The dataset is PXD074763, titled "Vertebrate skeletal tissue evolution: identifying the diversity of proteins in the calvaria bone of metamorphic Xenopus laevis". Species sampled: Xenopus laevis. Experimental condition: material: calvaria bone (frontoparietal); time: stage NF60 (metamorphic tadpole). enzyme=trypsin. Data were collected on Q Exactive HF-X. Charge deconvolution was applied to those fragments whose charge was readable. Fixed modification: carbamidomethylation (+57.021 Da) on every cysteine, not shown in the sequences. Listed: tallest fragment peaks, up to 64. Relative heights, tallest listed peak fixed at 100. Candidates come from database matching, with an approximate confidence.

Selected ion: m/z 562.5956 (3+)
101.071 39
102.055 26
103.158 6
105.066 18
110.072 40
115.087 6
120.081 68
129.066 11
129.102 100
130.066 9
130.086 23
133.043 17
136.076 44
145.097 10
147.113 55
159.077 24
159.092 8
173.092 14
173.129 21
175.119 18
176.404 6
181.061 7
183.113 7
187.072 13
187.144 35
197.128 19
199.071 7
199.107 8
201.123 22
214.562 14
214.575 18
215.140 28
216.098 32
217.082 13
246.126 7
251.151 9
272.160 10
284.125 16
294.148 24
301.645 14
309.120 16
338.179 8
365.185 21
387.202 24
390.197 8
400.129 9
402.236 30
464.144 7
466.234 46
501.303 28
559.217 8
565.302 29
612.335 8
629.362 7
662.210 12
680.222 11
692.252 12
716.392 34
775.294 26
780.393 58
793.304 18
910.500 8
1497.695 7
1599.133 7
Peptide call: ITDCSDTISQVTAM[+15.9949]K (0.99)
Calculated mass: 1684.7648 Da
Precursor mass error: +0.1 ppm
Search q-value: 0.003
Residues whose order the peaks leave open: I1-T2, D3-D6, S9-Q10
Identified fragments:
101.071: immonium Q
129.102: y1-H2O
130.086: y1-NH3
133.043: immonium C(cam)
147.113: y1
187.144: a2
197.128: b2-H2O
215.140: b2
272.160: internal-VTA
294.148: y2
338.179: y6-H2O^2
365.185: y3
402.236: y4-CH4SO
464.144: internal-TDCS
466.234: y4
501.303: y5-CH4SO
559.217: b5-H2O
565.302: y5
629.362: y6-CH4SO
692.252: b6
716.392: y7-CH4SO
775.294: b7-H2O
780.393: y7
793.304: b7